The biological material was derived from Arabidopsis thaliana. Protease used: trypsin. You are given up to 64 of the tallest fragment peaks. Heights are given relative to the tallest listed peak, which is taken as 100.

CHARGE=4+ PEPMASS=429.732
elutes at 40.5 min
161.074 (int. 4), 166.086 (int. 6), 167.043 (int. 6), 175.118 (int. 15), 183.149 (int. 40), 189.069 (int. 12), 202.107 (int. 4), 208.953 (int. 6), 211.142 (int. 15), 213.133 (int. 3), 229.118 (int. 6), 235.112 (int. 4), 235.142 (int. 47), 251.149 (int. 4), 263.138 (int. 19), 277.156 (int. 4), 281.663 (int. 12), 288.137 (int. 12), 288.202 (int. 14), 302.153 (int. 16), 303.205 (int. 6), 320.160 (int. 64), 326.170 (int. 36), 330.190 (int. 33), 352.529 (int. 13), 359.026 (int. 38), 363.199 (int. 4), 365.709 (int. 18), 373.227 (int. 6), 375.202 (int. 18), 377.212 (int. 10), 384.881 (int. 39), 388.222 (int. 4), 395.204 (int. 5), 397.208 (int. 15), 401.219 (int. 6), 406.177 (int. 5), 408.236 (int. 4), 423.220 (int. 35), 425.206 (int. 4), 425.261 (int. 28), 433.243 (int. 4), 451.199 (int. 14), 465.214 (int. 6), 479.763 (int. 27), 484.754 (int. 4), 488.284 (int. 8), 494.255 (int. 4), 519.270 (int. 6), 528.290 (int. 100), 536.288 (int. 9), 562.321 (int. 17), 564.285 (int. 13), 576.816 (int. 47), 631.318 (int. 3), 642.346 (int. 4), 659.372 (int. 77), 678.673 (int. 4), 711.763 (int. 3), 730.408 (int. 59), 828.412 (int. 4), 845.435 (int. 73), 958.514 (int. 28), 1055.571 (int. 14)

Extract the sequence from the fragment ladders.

The precursor has m/z 429.732 and charge 4+, which gives a neutral mass of 1714.899 Da.

y series, C-terminal end first, starting from the mass of water plus a proton (19.018):
y1 175.118: +156.100 = R
y2 288.202: +113.084 = L/I
y3 425.261: +137.059 = H
y4 562.321: +137.060 = H
y5 659.372: +97.051 = P
y6 730.408: +71.036 = A
y7 845.435: +115.027 = D
y8 958.514: +113.079 = L/I
y9 1055.571: +97.057 = P
Beyond the last y ion, up to the whole peptide (MH+): 660.34 = residues not identified by this step

b ladder (N-terminus first), start = proton (1.007):
b2 263.138: +262.131 = tentatively V + Y, order unknown
b3 320.160: +57.022 = G
b4 451.199: +131.039 = M
b5 564.285: +113.086 = L/I

From b 564.285, y 1055.571 and the neutral mass: 97.06 = P

Combined: [gap 262.131]GMLPPLDAPHHLR. These steps give only the mass of each gap. L = Leu or Ile.

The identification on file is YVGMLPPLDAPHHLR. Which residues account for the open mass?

The gap of 262.131 is YV, calculated 262.132.
The whole peptide comes to 1714.898 Da, against 1714.899 measured.

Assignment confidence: secure, 99%
Matched peaks:
int(GM-28) 161.074
y1 175.118
int(LP-28) 183.149
int(GM) 189.069
int(LP) 211.142
y3^2+ 213.133
int(LD) 229.118
a2 235.142
int(HL) 251.149
b2 263.138
y4^2+ 281.663
int(VGM) 288.137
y2 288.202
b3-18 302.153
b3 320.160
int(PLD) 326.170
y5^2+ 330.190
y9^3+ 352.529
y6^2+ 365.709
y10^3+ 384.881
int(PLDA) 397.208
int(VGML) 401.219
y3-17 408.236
y7^2+ 423.220
y3 425.261
b4 451.199
y8^2+ 479.763
y9^2+ 528.290
a5 536.288
y4 562.321
b5 564.285
y10^2+ 576.816
int(PLDAPH) 631.318
y5-17 642.346
y5 659.372
y6 730.408
y7-17 828.412
y7 845.435
y8 958.514
y9 1055.571